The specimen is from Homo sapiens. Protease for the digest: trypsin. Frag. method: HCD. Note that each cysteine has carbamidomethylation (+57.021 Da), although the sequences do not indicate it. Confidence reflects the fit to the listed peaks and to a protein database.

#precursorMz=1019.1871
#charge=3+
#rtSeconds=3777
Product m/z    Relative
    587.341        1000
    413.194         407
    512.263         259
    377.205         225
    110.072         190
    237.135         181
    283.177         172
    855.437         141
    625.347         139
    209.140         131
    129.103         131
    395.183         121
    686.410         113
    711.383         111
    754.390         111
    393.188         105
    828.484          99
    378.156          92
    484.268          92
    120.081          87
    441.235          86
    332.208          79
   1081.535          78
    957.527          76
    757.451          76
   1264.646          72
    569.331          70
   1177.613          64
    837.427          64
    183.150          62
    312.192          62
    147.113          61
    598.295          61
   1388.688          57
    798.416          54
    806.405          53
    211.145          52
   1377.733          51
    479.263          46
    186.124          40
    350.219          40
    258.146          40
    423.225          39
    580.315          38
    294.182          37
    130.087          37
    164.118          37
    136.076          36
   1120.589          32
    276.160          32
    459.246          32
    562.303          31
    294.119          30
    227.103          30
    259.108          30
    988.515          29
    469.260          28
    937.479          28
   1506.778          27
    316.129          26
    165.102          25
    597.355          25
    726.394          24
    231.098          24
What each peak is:
* 147.113 = y1 +K
* 276.160 = y2 +E
* 377.205 = y3 +T
* 587.341 = y5 +PI
* 686.410 = y6 +V
* 757.451 = y7 +A
* 828.484 = y8 +A
* 957.527 = y9 +E
* 479.263 = y9++
* 1120.589 = y10 +Y
* 1177.613 = y11 +G
* 1264.646 = y12 +S
* 1377.733 = y13 +L
* 1506.778 = y14 +E
* 413.194 = b3 +FQH
* 512.263 = b4 +V
* 625.347 = b5 +I
* 754.390 = b6 +E
* 855.437 = b7 +T
* 1081.535 = b9 +PE
* 129.103 = y1-H2O
* 130.087 = y1-NH3
* 258.146 = y2-H2O
* 237.135 = y4-NH3++
* 569.331 = y5-H2O
* 259.108 = b2-NH3
* 395.183 = b3-H2O
* 837.427 = b7-H2O
* 484.268 = a4
* 597.355 = a5
* 726.394 = a6
* 183.150 = int(PI-CO)
* 186.124 = int(GK)
* 211.145 = int(PI)
* 227.103 = int(PE)
* 231.098 = int(ET)
* 283.177 = int(PGK)
* 294.182 = int(PIT-H2O)
* 312.192 = int(PIT)
* 316.129 = int(WE)
* 350.219 = int(HVI)
* 441.235 = int(IETP)
* 469.260 = int(PGKW)
* 598.295 = int(PGKWE)
* 711.383 = int(PGKWEL)
* 110.072 = imm(H)
* 120.081 = imm(F)
* 136.076 = imm(Y)
Assignment: FQHVIETPEPGKWELSGYEAAVPITEK, 0.99
Mods: none | Formula: C141H211N33O43 | Precursor mass error: +1.8 ppm | Matched intensity: 85% | Species: Homo sapiens | Neutral mass: 3054.539 Da | Order not shown by the fragments: F1-H3, P8-E9, P10-W13, P23-I24